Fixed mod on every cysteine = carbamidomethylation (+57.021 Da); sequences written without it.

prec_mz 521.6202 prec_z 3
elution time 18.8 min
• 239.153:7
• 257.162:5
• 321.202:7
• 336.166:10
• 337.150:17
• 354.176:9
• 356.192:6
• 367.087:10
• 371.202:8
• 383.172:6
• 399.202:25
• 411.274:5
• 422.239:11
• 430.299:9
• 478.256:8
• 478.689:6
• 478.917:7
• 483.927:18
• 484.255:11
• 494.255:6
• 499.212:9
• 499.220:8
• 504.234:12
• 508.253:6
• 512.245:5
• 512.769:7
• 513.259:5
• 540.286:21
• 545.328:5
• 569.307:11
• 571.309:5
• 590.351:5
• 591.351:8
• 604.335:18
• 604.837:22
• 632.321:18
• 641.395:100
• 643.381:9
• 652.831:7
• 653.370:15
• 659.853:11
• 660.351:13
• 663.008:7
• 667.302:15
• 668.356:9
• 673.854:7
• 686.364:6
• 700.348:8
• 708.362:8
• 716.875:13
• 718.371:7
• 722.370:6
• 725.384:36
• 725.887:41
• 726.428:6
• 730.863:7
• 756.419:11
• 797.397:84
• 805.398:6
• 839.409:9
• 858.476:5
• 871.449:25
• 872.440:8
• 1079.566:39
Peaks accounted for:
- 422.239: y4
- 569.307: y5
- 700.348: y6
- 797.397: y7
- 399.202: y7++
- 1079.566: y10
- 540.286: y10++
- 604.335: y11++
- 668.356: y12++
- 725.384: y13++
- 483.927: y13+++
- 356.192: b3
- 571.309: b10++
- 257.162: y3-H2O
- 659.853: y12-NH3++
- 716.875: y13-NH3++
- 371.202: int(NQK)
- 604.837: y11++ 13C
- 660.351: y12-NH3++ 13C
- 725.887: y13++ 13C
Best candidate: INQKPGKPMFFGAK
Probability correct: 0.99
Other possibilities: none found
Modified residues: none
Formula: C73H115N19O17S
Error: -3.3 ppm
Share of listed intensity explained: 46%
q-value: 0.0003

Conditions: Species: Flavobacterium sp. F52. Sample details: strain: DSM2064 (UW101); material: whole cells; medium: minimal A medium with xyloglucan. Peptides were generated by digestion with trypsin. Tandem mass spectra were obtained on Orbitrap Fusion.